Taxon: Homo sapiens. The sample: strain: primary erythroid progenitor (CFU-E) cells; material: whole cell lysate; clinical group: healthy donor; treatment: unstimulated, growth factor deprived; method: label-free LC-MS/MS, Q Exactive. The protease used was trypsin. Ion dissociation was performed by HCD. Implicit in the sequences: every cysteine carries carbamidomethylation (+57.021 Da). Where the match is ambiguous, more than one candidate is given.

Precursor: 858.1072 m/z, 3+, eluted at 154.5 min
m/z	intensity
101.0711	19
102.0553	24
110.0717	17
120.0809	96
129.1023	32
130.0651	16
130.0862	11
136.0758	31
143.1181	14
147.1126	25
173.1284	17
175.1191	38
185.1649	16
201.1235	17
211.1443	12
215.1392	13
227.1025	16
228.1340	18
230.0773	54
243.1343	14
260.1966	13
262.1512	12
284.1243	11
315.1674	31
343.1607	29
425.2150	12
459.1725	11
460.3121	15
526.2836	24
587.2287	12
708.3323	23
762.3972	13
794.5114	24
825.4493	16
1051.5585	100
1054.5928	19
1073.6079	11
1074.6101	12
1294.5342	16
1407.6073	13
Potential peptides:
1. DGGIPADPNN(deam)VFLSTGASDAIVTVLK, probability 30%
2. DGGIPADPN(deam)NVFLSTGASDAIVTVLK, probability 30%
3. other, probability 40%
The peaks do not settle the modification site.
Precursor neutral mass: 2571.300 Da
Peaks accounted for (best match):
| m/z | ion |
|---|---|
| 120.0809 | immonium F |
| 129.1023 | y1-H2O |
| 130.0862 | y1-NH3 |
| 147.1126 | y1 |
| 228.1340 | internal GGI |
| 230.0773 | b3 |
| 260.1966 | y2 |
| 284.1243 | internal PAD |
| 315.1674 | a4 |
| 343.1607 | b4 |
| 460.3121 | y4 |